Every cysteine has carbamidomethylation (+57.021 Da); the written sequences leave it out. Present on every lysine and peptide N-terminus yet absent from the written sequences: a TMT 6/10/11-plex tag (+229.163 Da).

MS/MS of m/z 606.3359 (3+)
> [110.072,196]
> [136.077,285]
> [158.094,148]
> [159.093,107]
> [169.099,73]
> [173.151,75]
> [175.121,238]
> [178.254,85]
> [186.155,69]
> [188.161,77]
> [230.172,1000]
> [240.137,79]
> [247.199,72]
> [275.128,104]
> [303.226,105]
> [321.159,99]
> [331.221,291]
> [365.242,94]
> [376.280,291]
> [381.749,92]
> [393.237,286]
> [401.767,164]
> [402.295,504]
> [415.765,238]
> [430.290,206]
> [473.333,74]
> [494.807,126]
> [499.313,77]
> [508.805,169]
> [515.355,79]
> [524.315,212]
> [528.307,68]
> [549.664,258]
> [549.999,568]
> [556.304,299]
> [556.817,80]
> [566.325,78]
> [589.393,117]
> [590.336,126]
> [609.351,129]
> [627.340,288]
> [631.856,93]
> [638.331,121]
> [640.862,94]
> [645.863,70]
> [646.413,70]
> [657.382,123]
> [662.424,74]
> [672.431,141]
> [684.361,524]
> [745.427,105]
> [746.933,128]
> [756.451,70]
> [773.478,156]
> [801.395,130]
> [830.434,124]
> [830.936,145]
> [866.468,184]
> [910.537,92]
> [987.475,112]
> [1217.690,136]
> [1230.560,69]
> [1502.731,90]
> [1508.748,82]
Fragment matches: 175.121 y1; 638.331 y5; 801.395 y6; 987.475 y7; 1230.560 y9; 415.765 b3²⁺; 508.805 b4²⁺; 590.336 b5²⁺; 640.862 b6²⁺; 158.094 y1-NH3; 321.159 y2-NH3; 631.856 b6-H2O²⁺; 136.077 imm Y; 159.093 imm W; 230.172 whole tag
Proposed peptides:
#1 KNEWYTAQYR (confidence 99%)
Modifications: only the fixed ones | Monoisotopic mass: 1815.9674 Da | Explained intensity: 28% | Bond coverage: 6 of 9 | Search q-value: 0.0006 | Source protein: Peptidase M22 glycoprotease (Dhaf_1391, B8G2C9) | Location: 118-127 | Taxon: Desulfitobacterium hafniense | Observed mass: 1815.986 Da | Stretches of unproven order: N2-E3, A7-Y9

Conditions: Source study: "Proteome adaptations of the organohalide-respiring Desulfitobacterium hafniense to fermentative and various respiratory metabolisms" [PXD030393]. organism=Desulfitobacterium hafniense DCB-2. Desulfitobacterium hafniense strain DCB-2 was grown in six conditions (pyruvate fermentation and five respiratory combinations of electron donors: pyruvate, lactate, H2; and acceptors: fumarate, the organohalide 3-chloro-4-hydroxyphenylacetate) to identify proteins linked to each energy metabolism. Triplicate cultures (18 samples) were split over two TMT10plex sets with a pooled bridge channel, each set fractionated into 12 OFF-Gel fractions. Conditions of this sample: strain: DCB-2; material: cells; extract: OFF-Gel peptide fraction; fraction: 12. The peptides come from proteins digested with trypsin. Peptides were fragmented with HCD and the spectra were recorded on Orbitrap Fusion Lumos.